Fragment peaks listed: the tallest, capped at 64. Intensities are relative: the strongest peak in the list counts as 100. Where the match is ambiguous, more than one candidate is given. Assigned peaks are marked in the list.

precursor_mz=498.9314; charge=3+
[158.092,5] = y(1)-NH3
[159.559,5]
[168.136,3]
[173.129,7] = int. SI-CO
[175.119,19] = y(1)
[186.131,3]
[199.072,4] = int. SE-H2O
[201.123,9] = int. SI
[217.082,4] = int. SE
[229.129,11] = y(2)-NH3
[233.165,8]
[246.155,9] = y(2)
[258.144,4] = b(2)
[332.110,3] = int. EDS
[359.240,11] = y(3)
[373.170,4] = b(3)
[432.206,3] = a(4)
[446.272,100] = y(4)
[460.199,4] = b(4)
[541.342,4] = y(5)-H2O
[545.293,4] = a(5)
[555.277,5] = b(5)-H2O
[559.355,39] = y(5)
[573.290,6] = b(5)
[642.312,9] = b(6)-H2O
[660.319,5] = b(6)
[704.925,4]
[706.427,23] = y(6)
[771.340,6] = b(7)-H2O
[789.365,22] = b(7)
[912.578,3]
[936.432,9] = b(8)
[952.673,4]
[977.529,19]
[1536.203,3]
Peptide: KEDSISEFLSLAR (99%)
Modified residues: none; Molecular formula: C65H107N17O23; Calculated mass: 1493.7726 Da; Matched intensity: 86%; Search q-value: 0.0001; Neutral mass: 1493.772 Da; Residues the ladder does not order: K1-E2

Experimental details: The material is from Homo sapiens. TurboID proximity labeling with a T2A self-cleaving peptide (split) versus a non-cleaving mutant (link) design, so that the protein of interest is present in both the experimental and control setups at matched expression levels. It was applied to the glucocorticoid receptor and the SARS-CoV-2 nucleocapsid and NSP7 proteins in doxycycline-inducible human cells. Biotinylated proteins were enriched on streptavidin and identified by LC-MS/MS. Sample conditions: material: cells; extract: streptavidin pull-down of biotinylated proteins. The proteins had been digested by trypsin. Tandem mass spectra were obtained on Q Exactive HF. Note that fragments of known charge are reported as if singly charged.